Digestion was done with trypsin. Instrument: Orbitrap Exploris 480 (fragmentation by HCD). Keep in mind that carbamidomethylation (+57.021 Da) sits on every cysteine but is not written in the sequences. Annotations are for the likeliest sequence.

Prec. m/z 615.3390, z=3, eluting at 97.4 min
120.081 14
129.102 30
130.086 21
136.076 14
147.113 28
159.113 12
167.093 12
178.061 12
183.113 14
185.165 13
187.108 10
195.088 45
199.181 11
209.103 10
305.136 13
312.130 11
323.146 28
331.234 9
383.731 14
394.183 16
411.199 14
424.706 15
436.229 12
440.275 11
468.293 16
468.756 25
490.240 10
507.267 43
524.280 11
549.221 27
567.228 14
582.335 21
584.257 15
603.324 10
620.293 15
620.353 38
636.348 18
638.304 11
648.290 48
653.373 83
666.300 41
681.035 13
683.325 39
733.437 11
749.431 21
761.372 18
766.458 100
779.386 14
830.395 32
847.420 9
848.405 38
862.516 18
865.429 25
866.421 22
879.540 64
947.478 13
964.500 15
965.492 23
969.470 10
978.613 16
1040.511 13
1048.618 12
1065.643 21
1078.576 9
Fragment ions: -
Proposed sequence: no reliable match
Observed mass: 1842.995 Da